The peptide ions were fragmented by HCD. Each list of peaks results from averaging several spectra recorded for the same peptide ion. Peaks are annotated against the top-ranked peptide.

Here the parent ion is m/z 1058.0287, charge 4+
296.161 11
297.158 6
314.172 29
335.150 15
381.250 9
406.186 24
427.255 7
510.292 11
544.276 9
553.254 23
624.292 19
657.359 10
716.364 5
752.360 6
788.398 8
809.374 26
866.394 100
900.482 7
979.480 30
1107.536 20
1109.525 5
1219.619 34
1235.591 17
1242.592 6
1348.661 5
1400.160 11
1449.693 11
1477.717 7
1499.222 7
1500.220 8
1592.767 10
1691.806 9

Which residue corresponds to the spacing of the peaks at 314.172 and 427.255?
A difference of 113.083 is observed; it matches leucine or isoleucine (L/I), residue mass 113.084.

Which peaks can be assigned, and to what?
y2 +C[+57.0215]R (335.150) | y3 +A (406.186) | y4 +F (553.254) | y5 +A (624.292) | y6 +Q (752.360) | y7 +G (809.374) | y8 +G (866.394) | y9 +L (979.480) | y10 +Q (1107.536) | y11 +Q (1235.591) | y13 +EI (1477.717) | y14 +D (1592.767) | y15 +V (1691.806) | y23(2+) (1242.592) | y26(2+) +SDI (1400.160) | y27(2+) +V (1449.693) | y28(2+) +V (1499.222) | b3 +EIA (314.172) | b4 +I (427.255) | b3-18 (296.161) | b5-18 (510.292) | b6-18 (657.359) | b9-18 (900.482)

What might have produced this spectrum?
EIAITFATAGASVVVSDINADAANHVVDEIQQLGGQAFAC[+57.0215]R 99%

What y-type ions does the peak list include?
y2, y3, y4, y5, y6, y7, y8, y9, y10, y11, y13, y14, y15, y23, y26, y27 and y28.

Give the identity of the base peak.
m/z 866.394 is due to y8, that is, the last 8 residues (GGQAFACR), charge 1+.

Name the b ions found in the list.
b3 and b4.